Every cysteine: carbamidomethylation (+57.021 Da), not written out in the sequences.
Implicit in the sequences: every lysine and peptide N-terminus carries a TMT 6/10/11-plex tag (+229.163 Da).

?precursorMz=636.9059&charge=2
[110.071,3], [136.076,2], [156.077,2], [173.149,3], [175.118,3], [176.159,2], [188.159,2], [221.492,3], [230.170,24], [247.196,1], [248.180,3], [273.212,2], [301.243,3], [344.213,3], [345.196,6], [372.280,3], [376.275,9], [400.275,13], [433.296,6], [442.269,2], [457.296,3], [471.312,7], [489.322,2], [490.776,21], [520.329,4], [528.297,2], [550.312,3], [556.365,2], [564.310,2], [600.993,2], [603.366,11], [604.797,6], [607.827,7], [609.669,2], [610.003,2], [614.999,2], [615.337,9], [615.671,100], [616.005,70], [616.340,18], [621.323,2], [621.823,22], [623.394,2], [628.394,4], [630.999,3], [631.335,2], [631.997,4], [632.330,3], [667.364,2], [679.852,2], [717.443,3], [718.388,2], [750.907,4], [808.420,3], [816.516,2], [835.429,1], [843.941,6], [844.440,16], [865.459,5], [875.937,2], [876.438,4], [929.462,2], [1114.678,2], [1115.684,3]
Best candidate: NIVGNAVK
Chance of being right: 25%
Close rivals: NLVGNAVK, probability 15%; none of these, probability 60%
Leucine and isoleucine cannot be told apart here.
Peaks accounted for, taking the likeliest candidate:
[110.071,3] (unknown), [136.076,2] (unknown), [156.077,2] (unknown), [173.149,3] (unknown), [175.118,3] (unknown), [176.159,2] (unknown), [188.159,2] (unknown), [221.492,3] (unknown), [230.170,24] (intact tag), [247.196,1] (unknown), [248.180,3] (unknown), [273.212,2] (unknown), [301.243,3] (unknown), [344.213,3] (b1), [345.196,6] (unknown), [372.280,3] (unknown), [376.275,9] (y1), [400.275,13] (unknown), [433.296,6] (unknown), [442.269,2] (unknown), [457.296,3] (b2), [471.312,7] (unknown), [489.322,2] (unknown), [490.776,21] (unknown), [520.329,4] (unknown), [528.297,2] (unknown), [550.312,3] (unknown), [556.365,2] (b3), [564.310,2] (unknown), [600.993,2] (unknown), [603.366,11] (unknown), [604.797,6] (unknown), [607.827,7] (unknown), [609.669,2] (unknown), [610.003,2] (unknown), [614.999,2] (unknown), [615.337,9] (unknown), [615.671,100] (unknown), [616.005,70] (unknown), [616.340,18] (unknown), [621.323,2] (unknown), [621.823,22] (unknown), [623.394,2] (unknown), [628.394,4] (parent-NH3^2+), [630.999,3] (unknown), [631.335,2] (unknown), [631.997,4] (unknown), [632.330,3] (unknown), [667.364,2] (unknown), [679.852,2] (unknown), [717.443,3] (y5), [718.388,2] (unknown), [750.907,4] (unknown), [808.420,3] (unknown), [816.516,2] (y6), [835.429,1] (unknown), [843.941,6] (unknown), [844.440,16] (unknown), [865.459,5] (unknown), [875.937,2] (unknown), [876.438,4] (unknown), [929.462,2] (unknown), [1114.678,2] (unknown), [1115.684,3] (unknown)

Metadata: Species: Oceanidesulfovibrio marinus. Conditions of this sample: run type: fraction series; strain: CS1; material: cells. Protein digestion was performed with trypsin. Tandem mass spectra were obtained on Q Exactive Plus by means of HCD fragmentation.